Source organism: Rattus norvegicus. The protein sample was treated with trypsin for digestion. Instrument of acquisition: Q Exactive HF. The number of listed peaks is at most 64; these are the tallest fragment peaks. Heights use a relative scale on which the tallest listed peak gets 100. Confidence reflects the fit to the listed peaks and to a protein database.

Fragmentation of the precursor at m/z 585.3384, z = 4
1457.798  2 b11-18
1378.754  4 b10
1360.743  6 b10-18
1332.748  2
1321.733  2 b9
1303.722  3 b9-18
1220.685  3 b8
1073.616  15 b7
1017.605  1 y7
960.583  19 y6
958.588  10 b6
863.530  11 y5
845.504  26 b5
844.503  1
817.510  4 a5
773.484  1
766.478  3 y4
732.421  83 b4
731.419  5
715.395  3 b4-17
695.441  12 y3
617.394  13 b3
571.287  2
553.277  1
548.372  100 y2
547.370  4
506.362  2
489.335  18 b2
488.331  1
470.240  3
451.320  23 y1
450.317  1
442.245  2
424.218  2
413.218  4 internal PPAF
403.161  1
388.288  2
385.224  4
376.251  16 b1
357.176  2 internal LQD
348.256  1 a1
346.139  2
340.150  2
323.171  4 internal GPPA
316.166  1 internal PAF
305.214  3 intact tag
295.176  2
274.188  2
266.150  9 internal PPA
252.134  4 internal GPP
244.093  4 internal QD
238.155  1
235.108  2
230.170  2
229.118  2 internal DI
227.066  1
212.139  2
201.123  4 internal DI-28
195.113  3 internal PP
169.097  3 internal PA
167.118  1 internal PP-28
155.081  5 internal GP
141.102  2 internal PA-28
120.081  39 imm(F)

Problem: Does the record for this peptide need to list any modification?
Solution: Reportable modification: yes; a TMTpro tag on the N-terminus and a TMTpro tag on K16.

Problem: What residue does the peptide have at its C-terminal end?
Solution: K, lysine.

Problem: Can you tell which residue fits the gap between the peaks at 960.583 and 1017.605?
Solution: The interval measures 57.022 and matches glycine (G), residue mass 57.021.

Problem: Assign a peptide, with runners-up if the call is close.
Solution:
1) [TMTpro]-ALQDILDFTGPPAFPK[TMTpro] - 99%

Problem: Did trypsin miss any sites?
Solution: No missed sites.

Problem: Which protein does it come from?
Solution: MAP7 domain-containing protein 2 (Map7d2, D4A4L4), residues 716 to 731.

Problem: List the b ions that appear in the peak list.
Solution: b1, b2, b3, b4, b5, b6, b7, b8, b9 and b10.

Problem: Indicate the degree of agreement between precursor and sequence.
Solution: Expected m/z 585.3380; deviation +0.7 ppm.